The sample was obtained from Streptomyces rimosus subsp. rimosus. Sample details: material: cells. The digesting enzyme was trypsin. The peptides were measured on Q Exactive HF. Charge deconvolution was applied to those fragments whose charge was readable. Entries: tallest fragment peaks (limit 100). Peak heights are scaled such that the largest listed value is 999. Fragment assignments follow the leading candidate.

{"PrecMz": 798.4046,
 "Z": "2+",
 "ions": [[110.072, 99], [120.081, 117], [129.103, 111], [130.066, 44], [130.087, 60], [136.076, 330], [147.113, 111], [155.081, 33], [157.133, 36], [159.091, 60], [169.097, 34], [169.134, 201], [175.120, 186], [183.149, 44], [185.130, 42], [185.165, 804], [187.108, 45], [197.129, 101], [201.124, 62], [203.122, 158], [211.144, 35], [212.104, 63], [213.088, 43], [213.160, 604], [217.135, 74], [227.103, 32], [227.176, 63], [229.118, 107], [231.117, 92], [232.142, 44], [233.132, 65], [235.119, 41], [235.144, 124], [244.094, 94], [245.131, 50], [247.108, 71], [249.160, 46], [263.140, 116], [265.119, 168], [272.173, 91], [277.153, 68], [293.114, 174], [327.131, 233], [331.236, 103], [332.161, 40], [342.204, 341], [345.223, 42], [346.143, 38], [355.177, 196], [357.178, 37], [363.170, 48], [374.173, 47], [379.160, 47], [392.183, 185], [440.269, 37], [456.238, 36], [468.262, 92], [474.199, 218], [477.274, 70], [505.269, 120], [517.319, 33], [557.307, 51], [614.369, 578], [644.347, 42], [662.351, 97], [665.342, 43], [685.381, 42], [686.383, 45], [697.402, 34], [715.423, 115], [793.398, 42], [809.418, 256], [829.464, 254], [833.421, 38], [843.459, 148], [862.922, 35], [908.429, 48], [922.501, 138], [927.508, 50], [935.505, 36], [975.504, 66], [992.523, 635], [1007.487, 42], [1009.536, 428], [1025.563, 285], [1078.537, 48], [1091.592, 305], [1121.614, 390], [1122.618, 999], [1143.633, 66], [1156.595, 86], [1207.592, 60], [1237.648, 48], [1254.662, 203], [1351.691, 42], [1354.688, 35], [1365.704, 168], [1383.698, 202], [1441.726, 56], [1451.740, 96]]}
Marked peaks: 175.120 [y1 +R], 662.351 [y6], 809.418 [y7 +F], 922.501 [y8 +L], 1009.536 [y9 +S], 505.269 [y9 2+], 1122.618 [y10 +L], 1365.704 [y12 +DQ], 231.117 [b2 +MV], 346.143 [b3 +D], 474.199 [b4 +Q], 203.122 [a2], 357.178 [DQL internal], 120.081 [imm F]
Sequences that fit: {"MVDQLSLFTGEVTR": "99%"}
Chemical formula: C69H114N18O23S; Intensity explained: 23%; Cleavages seen: 8 of 13; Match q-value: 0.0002; Protein: histidine kinase (barA2, A0ABY3Z8S2); Residues: 108-121; Measured neutral mass: 1594.795 Da; Order not shown by the fragments: M1-V2, T9-T13